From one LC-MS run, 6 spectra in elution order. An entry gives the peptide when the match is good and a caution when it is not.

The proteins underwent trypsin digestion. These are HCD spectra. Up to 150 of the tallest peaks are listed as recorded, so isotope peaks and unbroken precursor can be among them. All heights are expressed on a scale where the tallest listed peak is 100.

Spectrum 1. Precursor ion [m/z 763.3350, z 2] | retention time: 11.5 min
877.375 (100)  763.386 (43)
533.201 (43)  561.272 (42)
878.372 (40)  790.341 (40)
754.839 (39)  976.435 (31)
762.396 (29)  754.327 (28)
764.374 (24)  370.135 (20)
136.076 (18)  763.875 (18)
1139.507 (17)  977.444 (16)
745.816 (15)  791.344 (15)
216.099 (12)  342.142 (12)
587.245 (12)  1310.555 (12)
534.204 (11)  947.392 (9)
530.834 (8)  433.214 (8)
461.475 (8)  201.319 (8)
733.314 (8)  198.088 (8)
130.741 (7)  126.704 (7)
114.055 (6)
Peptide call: QSGNYVSGGN(deam)GAGSGGR
Estimated confidence: very strong, 98%
Bond coverage: 8 of 16
Interpreted peaks: [(136.076, "Imm-Y"), (198.088, "b2-H2O"), (216.099, "b2"), (370.135, "b4-NH3"), (433.214, "y5"), (533.201, "b5-NH3"), (534.204, "b5-NH3 isotope"), (561.272, "y7"), (733.314, "y9"), (754.327, "p-H2O++"), (790.341, "y10"), (791.344, "y10 isotope"), (877.375, "y11"), (878.372, "y11 isotope"), (947.392, "b10-H2O"), (976.435, "y12"), (977.444, "y12 isotope"), (1139.507, "y13"), (1310.555, "y15")]

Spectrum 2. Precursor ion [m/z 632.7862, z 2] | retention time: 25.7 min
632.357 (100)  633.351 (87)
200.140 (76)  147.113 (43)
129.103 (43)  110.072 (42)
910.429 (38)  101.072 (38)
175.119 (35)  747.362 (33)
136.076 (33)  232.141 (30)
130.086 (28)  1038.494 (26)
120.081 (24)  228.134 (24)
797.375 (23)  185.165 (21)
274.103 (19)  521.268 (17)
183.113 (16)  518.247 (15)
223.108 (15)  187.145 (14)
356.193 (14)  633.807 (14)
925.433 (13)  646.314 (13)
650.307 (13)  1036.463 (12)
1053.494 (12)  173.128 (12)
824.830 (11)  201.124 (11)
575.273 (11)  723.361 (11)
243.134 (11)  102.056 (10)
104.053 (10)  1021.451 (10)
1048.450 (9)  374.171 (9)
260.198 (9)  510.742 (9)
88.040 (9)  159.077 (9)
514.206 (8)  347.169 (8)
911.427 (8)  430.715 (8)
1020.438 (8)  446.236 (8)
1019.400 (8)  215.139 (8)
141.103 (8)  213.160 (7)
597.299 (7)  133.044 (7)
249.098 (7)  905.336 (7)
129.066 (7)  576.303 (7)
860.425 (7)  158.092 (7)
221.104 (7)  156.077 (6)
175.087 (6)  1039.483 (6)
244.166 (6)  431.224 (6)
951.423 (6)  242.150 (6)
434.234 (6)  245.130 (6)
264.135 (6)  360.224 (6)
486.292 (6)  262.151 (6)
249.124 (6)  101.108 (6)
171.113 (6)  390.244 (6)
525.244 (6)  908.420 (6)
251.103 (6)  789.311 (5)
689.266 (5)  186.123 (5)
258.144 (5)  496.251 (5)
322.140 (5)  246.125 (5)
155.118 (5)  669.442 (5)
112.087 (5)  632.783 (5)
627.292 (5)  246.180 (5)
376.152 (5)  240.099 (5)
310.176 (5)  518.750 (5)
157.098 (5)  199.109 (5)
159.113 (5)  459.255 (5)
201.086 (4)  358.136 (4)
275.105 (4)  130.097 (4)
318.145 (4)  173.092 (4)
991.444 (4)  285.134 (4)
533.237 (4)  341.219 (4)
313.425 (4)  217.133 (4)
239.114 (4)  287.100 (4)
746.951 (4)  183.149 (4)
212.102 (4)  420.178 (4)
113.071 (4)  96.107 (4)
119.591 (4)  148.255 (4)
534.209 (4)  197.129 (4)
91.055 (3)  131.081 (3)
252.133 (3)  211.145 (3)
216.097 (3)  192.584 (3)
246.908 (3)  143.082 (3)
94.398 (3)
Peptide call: TGDMHFTDNVK
Estimated confidence: very strong, 99%
Bond coverage: 8 of 10
Interpreted peaks: [(88.040, "Imm-D"), (101.108, "Imm-K"), (104.053, "Imm-M"), (110.072, "Imm-H"), (120.081, "Imm-F"), (129.103, "y1-H2O"), (130.086, "y1-NH3"), (131.081, "a2"), (147.113, "y1"), (159.077, "b2"), (246.180, "y2"), (274.103, "b3"), (275.105, "b3 isotope"), (360.224, "y3"), (430.715, "y7++"), (576.303, "y5"), (632.783, "p++"), (689.266, "b6"), (723.361, "y6"), (860.425, "y7"), (905.336, "b8"), (1019.400, "b9")]

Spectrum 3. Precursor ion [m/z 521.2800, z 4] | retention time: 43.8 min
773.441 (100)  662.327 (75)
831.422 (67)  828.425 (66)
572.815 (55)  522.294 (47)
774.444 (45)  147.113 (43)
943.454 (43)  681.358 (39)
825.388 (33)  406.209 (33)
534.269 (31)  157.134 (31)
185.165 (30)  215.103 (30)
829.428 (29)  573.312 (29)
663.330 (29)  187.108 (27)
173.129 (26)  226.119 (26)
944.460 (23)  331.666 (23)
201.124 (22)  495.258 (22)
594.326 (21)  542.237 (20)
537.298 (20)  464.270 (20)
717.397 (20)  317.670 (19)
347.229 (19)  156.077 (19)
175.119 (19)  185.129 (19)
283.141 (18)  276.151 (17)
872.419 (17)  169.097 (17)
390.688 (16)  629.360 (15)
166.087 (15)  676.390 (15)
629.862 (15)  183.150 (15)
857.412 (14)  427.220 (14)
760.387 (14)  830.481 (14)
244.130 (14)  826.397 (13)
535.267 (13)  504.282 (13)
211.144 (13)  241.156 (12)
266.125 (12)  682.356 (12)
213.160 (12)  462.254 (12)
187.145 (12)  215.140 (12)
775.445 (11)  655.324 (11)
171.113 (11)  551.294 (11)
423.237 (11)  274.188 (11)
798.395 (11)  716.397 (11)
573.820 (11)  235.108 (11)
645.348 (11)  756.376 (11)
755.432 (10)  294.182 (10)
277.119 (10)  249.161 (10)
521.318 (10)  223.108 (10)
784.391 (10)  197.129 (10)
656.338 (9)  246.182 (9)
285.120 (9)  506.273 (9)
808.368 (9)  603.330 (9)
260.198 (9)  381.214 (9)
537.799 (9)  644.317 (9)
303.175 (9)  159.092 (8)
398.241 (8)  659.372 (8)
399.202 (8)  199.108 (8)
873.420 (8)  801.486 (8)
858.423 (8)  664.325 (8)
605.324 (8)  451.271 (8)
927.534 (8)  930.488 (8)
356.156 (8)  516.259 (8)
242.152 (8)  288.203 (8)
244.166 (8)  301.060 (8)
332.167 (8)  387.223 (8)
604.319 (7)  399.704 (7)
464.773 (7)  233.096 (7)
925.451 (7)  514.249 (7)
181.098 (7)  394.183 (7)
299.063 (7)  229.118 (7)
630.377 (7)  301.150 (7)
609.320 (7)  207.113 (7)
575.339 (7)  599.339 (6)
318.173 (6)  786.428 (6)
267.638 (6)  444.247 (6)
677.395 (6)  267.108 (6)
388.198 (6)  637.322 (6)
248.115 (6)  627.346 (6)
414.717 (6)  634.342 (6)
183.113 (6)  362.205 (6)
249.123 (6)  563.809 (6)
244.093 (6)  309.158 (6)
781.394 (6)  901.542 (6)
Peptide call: (+26)-ELHQQYLAGDKPTLDSLK
Estimated confidence: strong, 85%
Also possible: other - very weak, 15%
Bond coverage: 15 of 17
Interpreted peaks: [(147.113, "y1"), (241.156, "a2"), (242.152, "internal LAG"), (244.093, "internal AGD"), (260.198, "y2"), (267.638, "b4++"), (301.150, "internal GDK"), (331.666, "b5++"), (332.167, "b5++ isotope"), (347.229, "y3"), (387.223, "y7++"), (388.198, "b3-H2O"), (394.183, "internal HQQ"), (406.209, "b3"), (427.220, "internal PTLD"), (444.247, "y4-H2O"), (451.271, "y8++"), (462.254, "y4"), (506.273, "a4"), (514.249, "internal PTLDS"), (516.259, "b4-H2O"), (534.269, "b4"), (535.267, "b4 isotope"), (537.298, "y10++"), (537.799, "y10++ isotope"), (563.809, "y11-H2O++"), (572.815, "y11++"), (573.312, "y11++ isotope"), (575.339, "y5"), (605.324, "y16+++"), (629.360, "y12++"), (629.862, "y12++ isotope"), (644.317, "b5-H2O"), (655.324, "b11++"), (662.327, "b5"), (663.330, "b5 isotope"), (676.390, "y6"), (677.395, "y6 isotope"), (755.432, "y7-H2O"), (773.441, "y7"), (774.444, "y7 isotope"), (775.445, "y7 2nd isotope"), (808.368, "b6-NH3"), (825.388, "b6"), (826.397, "b6 isotope"), (901.542, "y8")]

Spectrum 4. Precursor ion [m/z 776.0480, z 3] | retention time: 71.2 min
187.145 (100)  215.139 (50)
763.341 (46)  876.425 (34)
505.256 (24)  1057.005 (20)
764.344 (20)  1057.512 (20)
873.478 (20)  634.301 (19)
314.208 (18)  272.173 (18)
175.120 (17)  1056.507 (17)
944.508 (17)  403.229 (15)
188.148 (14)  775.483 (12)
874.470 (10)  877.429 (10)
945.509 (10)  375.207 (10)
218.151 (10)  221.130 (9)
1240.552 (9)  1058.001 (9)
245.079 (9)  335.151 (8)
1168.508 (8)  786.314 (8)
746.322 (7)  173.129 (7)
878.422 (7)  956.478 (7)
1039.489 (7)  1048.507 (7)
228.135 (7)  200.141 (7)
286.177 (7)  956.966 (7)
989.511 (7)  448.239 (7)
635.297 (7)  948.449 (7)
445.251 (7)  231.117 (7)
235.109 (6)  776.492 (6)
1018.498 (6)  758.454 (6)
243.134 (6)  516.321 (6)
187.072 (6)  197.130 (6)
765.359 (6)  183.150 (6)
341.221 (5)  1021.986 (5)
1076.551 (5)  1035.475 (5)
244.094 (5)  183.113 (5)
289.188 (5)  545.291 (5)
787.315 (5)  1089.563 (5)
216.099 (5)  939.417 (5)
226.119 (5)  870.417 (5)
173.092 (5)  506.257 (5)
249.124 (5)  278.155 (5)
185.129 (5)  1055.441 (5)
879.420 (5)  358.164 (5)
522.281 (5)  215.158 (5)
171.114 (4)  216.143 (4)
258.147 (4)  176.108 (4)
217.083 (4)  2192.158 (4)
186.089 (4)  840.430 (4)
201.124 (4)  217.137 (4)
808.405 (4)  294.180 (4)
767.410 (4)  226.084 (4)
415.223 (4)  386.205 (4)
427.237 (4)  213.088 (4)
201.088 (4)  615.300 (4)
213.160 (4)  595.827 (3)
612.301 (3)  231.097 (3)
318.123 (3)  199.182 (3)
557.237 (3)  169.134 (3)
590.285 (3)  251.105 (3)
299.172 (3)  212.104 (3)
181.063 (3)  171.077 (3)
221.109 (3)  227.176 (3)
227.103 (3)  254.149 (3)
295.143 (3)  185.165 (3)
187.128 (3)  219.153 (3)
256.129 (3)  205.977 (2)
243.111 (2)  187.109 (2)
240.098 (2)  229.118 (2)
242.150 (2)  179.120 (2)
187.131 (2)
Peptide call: TIVMIDTTEDESLIEEGLC(cam)R picked at isotope +2
Estimated confidence: strong, 90%
Bond coverage: 12 of 19
Interpreted peaks: [(171.114, "internal GL"), (173.129, "internal SL-CO"), (175.120, "y1"), (183.113, "internal SL-H2O"), (185.165, "internal IV-CO"), (187.072, "internal EG"), (187.145, "a2"), (188.148, "a2 isotope"), (197.130, "b2-H2O"), (199.182, "internal LI-CO"), (201.124, "internal SL"), (213.088, "internal TE-H2O"), (213.160, "internal IV"), (215.139, "b2"), (216.143, "b2 isotope"), (217.083, "internal DT"), (227.176, "internal LI"), (229.118, "internal ID"), (231.097, "internal TE"), (231.117, "internal VM"), (243.134, "internal IE"), (245.079, "internal ED"), (314.208, "b3"), (318.123, "y2-NH3"), (335.151, "y2"), (427.237, "b4-H2O"), (445.251, "b4"), (448.239, "y3"), (505.256, "y4"), (506.257, "y4 isotope"), (634.301, "y5"), (746.322, "y6-NH3"), (763.341, "y6"), (764.344, "y6 isotope"), (876.425, "y7"), (877.429, "y7 isotope"), (989.511, "y8"), (1076.551, "y9")]

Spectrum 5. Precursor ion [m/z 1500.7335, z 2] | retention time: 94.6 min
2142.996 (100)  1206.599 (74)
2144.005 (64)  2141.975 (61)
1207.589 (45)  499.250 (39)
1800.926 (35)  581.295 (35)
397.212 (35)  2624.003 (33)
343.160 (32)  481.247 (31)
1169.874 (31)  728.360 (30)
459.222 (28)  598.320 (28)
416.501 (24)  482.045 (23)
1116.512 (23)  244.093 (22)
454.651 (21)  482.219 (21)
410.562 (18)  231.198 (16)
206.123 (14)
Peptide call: ENVVGVFLPVFDAYQ(deam)DGPDAYDLTGLGK
Estimated confidence: weak, 40%
Also possible: ENVVGVFLPVFDAYQDGPDAYDLTGLGK picked at isotope +1 - very weak, 15%; other - weak, 45%
Interpreted peaks under the best match: [(244.093, "b2"), (343.160, "b3"), (459.222, "internal PVFD"), (482.219, "b5-NH3"), (499.250, "b5"), (581.295, "b6-NH3"), (598.320, "b6"), (728.360, "b7-NH3"), (1206.599, "y12"), (2142.996, "y20"), (2144.005, "y20 isotope")]

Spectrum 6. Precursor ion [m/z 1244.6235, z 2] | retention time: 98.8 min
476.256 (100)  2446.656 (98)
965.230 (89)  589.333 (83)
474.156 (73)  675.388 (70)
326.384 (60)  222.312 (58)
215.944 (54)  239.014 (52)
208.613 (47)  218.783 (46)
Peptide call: not identified